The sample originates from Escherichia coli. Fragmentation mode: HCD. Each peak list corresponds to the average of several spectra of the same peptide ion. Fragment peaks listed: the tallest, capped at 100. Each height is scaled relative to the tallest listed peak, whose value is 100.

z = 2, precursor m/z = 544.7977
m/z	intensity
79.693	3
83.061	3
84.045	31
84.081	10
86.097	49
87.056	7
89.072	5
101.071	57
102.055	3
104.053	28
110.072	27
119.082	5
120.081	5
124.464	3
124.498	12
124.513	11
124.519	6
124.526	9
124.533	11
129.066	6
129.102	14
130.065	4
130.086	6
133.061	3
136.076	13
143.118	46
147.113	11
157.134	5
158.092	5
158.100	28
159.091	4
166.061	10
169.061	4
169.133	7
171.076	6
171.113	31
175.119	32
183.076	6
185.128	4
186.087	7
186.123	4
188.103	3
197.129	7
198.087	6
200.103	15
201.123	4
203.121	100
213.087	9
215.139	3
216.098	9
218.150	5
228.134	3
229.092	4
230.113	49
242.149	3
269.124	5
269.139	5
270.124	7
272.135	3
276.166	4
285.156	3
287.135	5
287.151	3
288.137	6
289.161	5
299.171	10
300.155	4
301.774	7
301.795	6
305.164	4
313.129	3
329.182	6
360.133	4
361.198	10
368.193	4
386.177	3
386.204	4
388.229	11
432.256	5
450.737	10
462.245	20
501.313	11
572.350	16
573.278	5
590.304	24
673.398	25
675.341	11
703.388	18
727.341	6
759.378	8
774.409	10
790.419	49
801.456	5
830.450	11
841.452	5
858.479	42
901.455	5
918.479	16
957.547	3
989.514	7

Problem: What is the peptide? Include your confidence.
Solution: MVGQTAIVNR
Confidence: 99%

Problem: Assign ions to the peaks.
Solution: 84.045 is imm. Q-NH3, 86.097 is imm. L/I, 87.056 is imm. N, 101.071 is imm. Q, 104.053 is imm. M, 158.092 is y1-NH3, 175.119 is y1, 203.121 is a2, 269.124 is internal-GQT-H2O, 270.124 is b3-H2O, 272.135 is y2-NH3, 285.156 is internal-VGQ, 287.135 is internal-GQT, 288.137 is b3, 289.161 is y2, 388.229 is y3, 501.313 is y4, 572.350 is y5, 673.398 is y6, 801.456 is y7, 841.452 is y8-NH3, 858.479 is y8, 957.547 is y9
Another precursor seems to contribute: VAQSLQTWR (2+, m/z 544.80): 171.113 is b2, 299.171 is b3, 361.198 is y2, 386.204 is b4, 462.245 is y3, 590.304 is y4, 703.388 is y5, 790.419 is y6, 918.479 is y7, 989.514 is y8